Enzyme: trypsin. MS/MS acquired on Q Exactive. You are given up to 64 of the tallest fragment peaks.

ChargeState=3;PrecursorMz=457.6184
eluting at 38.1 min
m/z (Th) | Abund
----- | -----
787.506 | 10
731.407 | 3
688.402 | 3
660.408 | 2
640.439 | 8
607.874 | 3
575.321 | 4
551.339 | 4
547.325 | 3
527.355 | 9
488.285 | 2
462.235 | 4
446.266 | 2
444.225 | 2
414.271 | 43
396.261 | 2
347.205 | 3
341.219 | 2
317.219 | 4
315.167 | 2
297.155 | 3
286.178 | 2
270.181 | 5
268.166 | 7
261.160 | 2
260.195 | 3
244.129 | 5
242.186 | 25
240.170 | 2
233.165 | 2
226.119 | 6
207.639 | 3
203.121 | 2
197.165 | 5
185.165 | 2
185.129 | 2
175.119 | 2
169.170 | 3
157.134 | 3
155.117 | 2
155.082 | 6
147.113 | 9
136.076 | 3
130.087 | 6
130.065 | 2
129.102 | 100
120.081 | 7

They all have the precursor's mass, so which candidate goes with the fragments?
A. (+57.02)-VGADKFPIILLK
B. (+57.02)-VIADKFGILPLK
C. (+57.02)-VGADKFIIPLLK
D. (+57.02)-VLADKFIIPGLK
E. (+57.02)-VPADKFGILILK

(+57.02)-VLADKFIIPGLK, candidate D. b and y ions with a match: 3 for A, 9 for B, 3 for C, 13 for D and 3 for E.

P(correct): 90%
Labelled peaks: 129.102 (a1) | 414.271 (y4) | 242.186 (a2) | 787.506 (y7) | 147.113 (y1) | 527.355 (y5) | 640.439 (y6) | 120.081 (F immonium) | 268.166 (int. IPG) | 155.082 (int. PG) | 130.087 (y1-NH3) | 244.129 (int. DK) | 270.181 (b2) | 462.235 (int. ADKF) | 317.219 (y3) | 551.339 (y10(2+)) | 207.639 (y4(2+)) | 260.195 (y2) | 731.407 (b6) | 157.134 (int. LA-CO) | 607.874 (y11(2+)) | 547.325 (b10-H2O(2+)) | 396.261 (y4-H2O) | 315.167 (int. ADK) | 185.129 (int. LA) | 261.160 (int. FI) | 341.219 (b3) | 233.165 (int. FI-CO)